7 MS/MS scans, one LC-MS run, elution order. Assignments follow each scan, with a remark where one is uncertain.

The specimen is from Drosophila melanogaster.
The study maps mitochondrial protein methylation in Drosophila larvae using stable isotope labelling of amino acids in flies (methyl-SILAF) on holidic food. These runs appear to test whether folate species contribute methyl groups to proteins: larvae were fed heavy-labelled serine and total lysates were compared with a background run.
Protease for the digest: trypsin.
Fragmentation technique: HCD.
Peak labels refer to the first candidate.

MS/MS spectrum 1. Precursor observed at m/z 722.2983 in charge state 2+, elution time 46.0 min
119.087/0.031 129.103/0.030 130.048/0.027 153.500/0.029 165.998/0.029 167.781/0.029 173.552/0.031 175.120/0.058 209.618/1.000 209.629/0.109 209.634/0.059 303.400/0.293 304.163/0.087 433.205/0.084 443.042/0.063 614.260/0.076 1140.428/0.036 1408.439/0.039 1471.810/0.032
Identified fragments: 175.120 y1 | 304.163 y2 | 433.205 y3 | 614.260 y9++ | 1140.428 b9
Peptide matches:
1. TDC[Carbamidomethyl]REYADEER | fairly confident
Modified residues: carbamidomethylation on C3
Species: Drosophila melanogaster
Observed mass: 1442.582 Da

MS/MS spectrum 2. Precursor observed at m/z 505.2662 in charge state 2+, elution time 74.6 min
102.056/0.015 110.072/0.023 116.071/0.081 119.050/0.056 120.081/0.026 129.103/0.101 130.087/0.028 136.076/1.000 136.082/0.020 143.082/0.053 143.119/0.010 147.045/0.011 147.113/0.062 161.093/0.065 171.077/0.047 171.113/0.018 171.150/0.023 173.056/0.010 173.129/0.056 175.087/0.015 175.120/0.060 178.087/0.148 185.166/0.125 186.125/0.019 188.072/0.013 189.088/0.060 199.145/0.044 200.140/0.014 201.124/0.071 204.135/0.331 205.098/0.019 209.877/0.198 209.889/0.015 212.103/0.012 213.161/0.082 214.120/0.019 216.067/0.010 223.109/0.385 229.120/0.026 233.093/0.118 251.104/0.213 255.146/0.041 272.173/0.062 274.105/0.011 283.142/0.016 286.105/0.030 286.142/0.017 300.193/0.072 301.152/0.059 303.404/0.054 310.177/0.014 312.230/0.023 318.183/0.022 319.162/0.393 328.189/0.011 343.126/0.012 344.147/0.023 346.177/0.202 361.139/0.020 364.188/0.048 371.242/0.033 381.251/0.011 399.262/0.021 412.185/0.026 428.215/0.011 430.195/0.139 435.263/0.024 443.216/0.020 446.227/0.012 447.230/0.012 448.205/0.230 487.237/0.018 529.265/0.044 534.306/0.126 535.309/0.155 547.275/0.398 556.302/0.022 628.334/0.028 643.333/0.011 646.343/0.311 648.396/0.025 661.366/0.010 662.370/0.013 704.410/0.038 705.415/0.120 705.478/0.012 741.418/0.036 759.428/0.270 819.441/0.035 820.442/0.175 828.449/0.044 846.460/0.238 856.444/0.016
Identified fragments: 129.103 y1-H2O | 130.087 y1-NH3 | 136.076 Imm-Y | 143.119 internal LG-CO | 147.113 y1 | 171.113 internal LG | 173.056 internal GD | 185.166 internal LV-CO | 213.161 internal LV | 223.109 a2 | 233.093 b2-H2O | 251.104 b2 | 286.142 internal LGD | 346.177 b3-H2O | 364.188 b3 | 529.265 y5-H2O | 547.275 y5 | 628.334 y6-H2O | 646.343 y6 | 741.418 y7-H2O | 759.428 y7
Peptide matches:
1. SYLVLGDDK | tentative
2. SYVLLGDDK | doubtful
The peaks leave doubt about the order of one residue pair.
Observed mass: 1008.518 Da

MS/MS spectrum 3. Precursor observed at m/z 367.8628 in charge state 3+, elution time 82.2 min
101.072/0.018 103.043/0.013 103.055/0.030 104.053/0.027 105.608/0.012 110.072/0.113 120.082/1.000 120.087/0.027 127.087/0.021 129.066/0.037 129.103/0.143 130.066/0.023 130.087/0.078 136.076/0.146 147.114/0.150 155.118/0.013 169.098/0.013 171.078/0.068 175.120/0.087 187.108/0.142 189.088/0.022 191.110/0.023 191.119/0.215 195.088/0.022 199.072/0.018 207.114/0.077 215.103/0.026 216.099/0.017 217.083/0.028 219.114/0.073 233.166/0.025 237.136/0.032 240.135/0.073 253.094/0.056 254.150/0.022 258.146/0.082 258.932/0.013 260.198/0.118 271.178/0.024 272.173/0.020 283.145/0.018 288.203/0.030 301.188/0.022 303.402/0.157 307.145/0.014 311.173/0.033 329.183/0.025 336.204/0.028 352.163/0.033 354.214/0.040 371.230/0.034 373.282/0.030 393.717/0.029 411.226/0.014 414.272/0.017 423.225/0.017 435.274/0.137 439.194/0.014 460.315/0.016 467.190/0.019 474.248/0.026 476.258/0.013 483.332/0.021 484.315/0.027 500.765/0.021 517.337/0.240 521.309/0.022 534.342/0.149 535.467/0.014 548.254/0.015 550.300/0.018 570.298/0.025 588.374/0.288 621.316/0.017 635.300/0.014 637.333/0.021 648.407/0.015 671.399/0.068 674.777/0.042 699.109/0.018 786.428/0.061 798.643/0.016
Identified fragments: 110.072 Imm-H | 120.082 Imm-F | 175.120 y1 | 189.088 a2 | 199.072 b2-H2O | 217.083 b2 | 271.178 y2-NH3 | 288.203 y2 | 336.204 y5++ | 352.163 internal VDH | 393.717 y6++ | 435.274 y3 | 467.190 internal DVDH | 500.765 y8++ | 534.342 y4 | 671.399 y5 | 786.428 y6
Peptide matches:
1. TDVDHVFLR | confident
Modified residues: none
Species: Drosophila melanogaster
Observed mass: 1100.567 Da
Another precursor seems to contribute: FAGSLLK (2+, m/z 368.23): 147.114 y1 | 219.114 b2 | 260.198 y2 | 373.282 y3 | 460.315 y4 | 517.337 y5 | 588.374 y6

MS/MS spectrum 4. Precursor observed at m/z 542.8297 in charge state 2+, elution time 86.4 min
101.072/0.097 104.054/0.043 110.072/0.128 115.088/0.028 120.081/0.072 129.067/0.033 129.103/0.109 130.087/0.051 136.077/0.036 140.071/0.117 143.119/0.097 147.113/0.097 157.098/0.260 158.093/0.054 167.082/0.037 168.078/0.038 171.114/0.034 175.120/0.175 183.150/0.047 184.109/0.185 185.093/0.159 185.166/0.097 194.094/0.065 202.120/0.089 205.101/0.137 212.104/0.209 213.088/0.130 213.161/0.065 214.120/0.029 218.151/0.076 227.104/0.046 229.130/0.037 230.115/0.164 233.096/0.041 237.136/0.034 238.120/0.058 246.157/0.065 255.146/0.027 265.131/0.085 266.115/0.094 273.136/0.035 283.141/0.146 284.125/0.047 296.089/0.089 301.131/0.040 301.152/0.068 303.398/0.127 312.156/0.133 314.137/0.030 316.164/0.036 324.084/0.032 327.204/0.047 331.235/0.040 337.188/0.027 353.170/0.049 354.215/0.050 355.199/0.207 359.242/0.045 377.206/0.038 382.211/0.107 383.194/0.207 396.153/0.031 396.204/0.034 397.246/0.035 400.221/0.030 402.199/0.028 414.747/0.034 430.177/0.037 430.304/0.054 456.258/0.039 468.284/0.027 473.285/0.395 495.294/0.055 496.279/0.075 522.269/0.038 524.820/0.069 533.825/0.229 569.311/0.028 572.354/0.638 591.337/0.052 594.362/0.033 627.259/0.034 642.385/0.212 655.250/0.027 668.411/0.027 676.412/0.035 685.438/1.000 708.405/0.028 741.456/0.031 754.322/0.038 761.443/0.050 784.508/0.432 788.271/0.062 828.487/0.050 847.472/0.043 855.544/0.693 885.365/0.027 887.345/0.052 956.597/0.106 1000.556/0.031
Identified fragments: 101.072 a1 | 143.119 internal AV-CO | 158.093 y1-NH3 | 171.114 internal AV | 175.120 y1 | 185.166 internal VL-CO | 202.120 a2 | 212.104 b2-H2O | 213.088 b2-NH3 | 213.161 internal VL | 214.120 internal VN | 229.130 y2-NH3 | 230.115 b2 | 246.157 y2 | 283.141 b3-H2O | 284.125 b3-NH3 | 301.152 b3 | 327.204 internal LVN | 359.242 y3 | 382.211 b4-H2O | 383.194 b4-NH3 | 400.221 b4 | 456.258 y4-NH3 | 473.285 y4 | 495.294 b5-H2O | 496.279 b5-NH3 | 533.825 precursor-H2O++ | 572.354 y5 | 594.362 b6-H2O | 668.411 y6-NH3 | 685.438 y6 | 708.405 b7-H2O | 784.508 y7 | 855.544 y8 | 956.597 y9
Peptide matches:
1. QTAVLVNIAR | confident
Modified residues: none
Observed mass: 1083.645 Da

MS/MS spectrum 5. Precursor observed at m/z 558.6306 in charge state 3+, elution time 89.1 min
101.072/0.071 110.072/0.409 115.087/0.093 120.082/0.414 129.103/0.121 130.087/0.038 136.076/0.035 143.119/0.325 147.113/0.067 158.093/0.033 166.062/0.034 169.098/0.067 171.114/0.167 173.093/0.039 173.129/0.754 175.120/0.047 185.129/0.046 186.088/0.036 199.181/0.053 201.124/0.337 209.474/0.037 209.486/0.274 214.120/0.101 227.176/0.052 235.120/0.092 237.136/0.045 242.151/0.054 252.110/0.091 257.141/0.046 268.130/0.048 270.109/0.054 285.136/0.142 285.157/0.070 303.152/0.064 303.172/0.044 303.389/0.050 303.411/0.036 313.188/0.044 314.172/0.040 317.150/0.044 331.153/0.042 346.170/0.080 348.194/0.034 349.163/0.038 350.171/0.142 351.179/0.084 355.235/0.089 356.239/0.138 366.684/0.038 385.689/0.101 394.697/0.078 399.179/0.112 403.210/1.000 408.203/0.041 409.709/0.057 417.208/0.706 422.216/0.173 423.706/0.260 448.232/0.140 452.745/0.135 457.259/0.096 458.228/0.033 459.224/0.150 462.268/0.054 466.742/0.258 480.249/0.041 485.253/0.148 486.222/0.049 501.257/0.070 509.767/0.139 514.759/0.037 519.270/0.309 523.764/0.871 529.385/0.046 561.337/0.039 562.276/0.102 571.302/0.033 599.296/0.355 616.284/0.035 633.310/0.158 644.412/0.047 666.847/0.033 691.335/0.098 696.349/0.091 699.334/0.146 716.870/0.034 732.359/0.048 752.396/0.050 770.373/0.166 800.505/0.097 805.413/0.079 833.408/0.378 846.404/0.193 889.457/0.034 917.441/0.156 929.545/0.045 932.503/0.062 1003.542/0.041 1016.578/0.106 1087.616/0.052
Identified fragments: 129.103 y1-H2O | 130.087 y1-NH3 | 143.119 a2 | 147.113 y1 | 171.114 b2 | 242.151 b3 | 458.228 b5 | 529.385 y4 | 644.412 y5 | 716.870 y13++ | 752.396 y14++ | 800.505 y7 | 929.545 y8 | 1016.578 y9 | 1087.616 y10
Peptide matches:
1. AVATDEASEGVDLLRK | fairly confident
Modified residues: none
Species: Drosophila melanogaster
Observed mass: 1672.870 Da

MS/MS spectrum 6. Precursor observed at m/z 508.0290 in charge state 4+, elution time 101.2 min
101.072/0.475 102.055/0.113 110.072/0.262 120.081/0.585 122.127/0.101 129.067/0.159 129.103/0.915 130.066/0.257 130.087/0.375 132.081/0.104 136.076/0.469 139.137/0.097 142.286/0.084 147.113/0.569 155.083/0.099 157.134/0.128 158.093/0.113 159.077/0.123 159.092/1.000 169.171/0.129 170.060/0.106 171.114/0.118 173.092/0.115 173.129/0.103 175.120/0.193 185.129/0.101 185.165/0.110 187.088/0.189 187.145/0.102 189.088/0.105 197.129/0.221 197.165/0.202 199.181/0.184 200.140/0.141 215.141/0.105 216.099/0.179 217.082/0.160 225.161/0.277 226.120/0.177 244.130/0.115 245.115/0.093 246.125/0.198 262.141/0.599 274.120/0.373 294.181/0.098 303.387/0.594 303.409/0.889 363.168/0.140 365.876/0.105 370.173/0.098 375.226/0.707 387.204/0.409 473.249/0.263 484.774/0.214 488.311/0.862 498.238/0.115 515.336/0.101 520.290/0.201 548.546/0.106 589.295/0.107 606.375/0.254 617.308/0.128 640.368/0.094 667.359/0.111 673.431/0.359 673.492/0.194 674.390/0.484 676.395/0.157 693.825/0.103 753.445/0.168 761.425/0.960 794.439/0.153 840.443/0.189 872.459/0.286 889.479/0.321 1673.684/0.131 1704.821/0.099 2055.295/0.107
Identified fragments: 101.072 Imm-Q | 110.072 Imm-H | 120.081 Imm-F | 129.103 y1-H2O | 130.087 y1-NH3 | 147.113 y1 | 155.083 internal AT-H2O | 159.092 Imm-W | 173.092 internal AT | 216.099 internal TN | 225.161 b2-NH3 | 244.130 y2-H2O | 245.115 y2-NH3 | 246.125 internal SW-CO | 262.141 y2 | 274.120 internal SW | 363.168 internal FTN | 375.226 y3 | 387.204 internal SWL | 484.774 b8++ | 488.311 y4 | 520.290 b9++ | 606.375 b5 | 674.390 y5 | 753.445 b6 | 761.425 y6 | 872.459 y7-NH3 | 889.479 y7
Peptide matches:
1. LKQHVFTNATQSWLLDK | confident
Modified residues: none
Species: Drosophila melanogaster
Observed mass: 2028.087 Da

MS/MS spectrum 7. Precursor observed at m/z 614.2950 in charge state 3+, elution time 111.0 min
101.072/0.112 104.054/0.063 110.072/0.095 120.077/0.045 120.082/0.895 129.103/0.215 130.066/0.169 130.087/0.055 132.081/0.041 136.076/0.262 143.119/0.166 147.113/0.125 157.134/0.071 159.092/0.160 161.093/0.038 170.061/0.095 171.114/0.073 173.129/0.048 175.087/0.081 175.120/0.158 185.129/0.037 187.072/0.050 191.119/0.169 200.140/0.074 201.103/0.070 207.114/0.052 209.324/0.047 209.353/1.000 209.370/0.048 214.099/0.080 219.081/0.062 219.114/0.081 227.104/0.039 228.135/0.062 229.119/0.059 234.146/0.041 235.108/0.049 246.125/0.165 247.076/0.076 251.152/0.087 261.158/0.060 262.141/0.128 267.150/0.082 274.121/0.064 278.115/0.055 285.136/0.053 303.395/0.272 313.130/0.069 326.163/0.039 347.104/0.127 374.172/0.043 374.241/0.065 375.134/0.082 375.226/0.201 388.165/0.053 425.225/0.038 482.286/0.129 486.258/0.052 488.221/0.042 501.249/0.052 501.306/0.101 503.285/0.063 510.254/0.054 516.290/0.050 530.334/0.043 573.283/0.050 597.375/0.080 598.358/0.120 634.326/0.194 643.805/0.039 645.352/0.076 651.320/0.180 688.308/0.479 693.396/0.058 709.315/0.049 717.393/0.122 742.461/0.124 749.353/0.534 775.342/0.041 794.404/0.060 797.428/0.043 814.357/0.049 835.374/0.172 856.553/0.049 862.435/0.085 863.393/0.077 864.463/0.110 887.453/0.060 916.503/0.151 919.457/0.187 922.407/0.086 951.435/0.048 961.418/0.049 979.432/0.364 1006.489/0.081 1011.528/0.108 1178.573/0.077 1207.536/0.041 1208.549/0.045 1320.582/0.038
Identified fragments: 101.072 Imm-Q | 104.054 Imm-M | 120.082 Imm-F | 129.103 y1-H2O | 130.087 y1-NH3 | 147.113 y1 | 159.092 Imm-W | 262.141 y2 | 326.163 b2-NH3 | 375.134 internal DMQ | 375.226 y3 | 486.258 y4-NH3 | 488.221 internal IDMQ | 503.285 y4 | 573.283 b4 | 634.326 y5 | 688.308 b5 | 749.353 y6 | 835.374 b6 | 862.435 y7 | 919.457 y8 | 922.407 b7 | 951.435 a8 | 961.418 b8-H2O | 979.432 b8 | 1006.489 y9 | 1207.536 b10 | 1208.549 b10 M+1 | 1320.582 b11-H2O
Peptide matches:
1. WRTEDFSGIDMQLDK | confident
Modified residues: none
Species: Drosophila melanogaster
Observed mass: 1839.863 Da